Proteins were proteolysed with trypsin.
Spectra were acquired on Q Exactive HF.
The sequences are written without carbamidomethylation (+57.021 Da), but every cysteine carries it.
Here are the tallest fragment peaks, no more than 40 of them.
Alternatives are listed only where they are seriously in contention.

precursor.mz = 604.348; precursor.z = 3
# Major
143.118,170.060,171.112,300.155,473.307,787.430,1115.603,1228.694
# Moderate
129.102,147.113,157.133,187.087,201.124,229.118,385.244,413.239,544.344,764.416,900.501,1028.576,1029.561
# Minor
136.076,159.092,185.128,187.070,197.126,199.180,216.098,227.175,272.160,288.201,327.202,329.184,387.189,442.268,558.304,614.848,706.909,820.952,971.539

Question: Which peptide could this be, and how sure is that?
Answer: GIIDAILSGAINEAPTKK (99%)

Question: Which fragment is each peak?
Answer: 129.102 -> y1-H2O; 143.118 -> a2; 147.113 -> y1; 157.133 -> internal AI-CO; 171.112 -> b2; 185.128 -> internal AI; 187.070 -> internal DA; 199.180 -> internal II-CO; 201.124 -> internal LS; 216.098 -> internal SGA; 227.175 -> internal II; 229.118 -> internal ID; 300.155 -> internal IDA; 327.202 -> internal PTK; 329.184 -> internal LSGA; 385.244 -> internal AILS; 413.239 -> internal IIDA; 473.307 -> y4; 544.344 -> y5; 558.304 -> y11 2+; 614.848 -> y12 2+; 706.909 -> y14 2+; 764.416 -> y15 2+; 787.430 -> y7; 971.539 -> y9; 1028.576 -> y10; 1115.603 -> y11; 1228.694 -> y12

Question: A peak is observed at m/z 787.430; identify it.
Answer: Ion: y7. m/z: 787.430. Corresponds to the last 7 residues (NEAPTKK), charge 1+.